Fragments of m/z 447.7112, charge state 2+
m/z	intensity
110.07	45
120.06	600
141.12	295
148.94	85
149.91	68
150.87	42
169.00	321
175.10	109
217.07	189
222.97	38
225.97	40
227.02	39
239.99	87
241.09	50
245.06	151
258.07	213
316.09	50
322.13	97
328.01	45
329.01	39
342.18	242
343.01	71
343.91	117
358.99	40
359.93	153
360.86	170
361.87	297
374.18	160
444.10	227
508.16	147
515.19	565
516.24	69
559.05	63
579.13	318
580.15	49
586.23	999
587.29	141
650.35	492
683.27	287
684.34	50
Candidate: FPAAGEM(+15.99)R
Estimated confidence: 99%
Chemical formula: C38H59N11O12S
Precursor mass error: +1.5 ppm
Explained intensity: 27%
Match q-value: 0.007
Neutral mass: 893.408 Da
Residues whose order the peaks leave open: none
Marked peaks: 175.10 y(1), 217.07 a(2), 245.06 b(2), 316.09 b(3), 322.13 y(2), 374.18 y(7)++, 444.10 b(5), 508.16 y(4), 579.13 y(5), 580.15 y(5) isotope, 650.35 y(6)

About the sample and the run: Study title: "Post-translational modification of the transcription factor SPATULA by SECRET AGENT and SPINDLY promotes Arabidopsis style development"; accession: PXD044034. The analysed material came from Arabidopsis thaliana. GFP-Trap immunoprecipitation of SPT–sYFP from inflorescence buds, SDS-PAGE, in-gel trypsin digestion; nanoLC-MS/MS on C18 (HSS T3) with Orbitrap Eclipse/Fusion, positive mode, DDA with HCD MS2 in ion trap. Peptides were produced with trypsin as the protease. The method of fragmentation was HCD. MS2 resolution: low (0.5 m/z tolerance).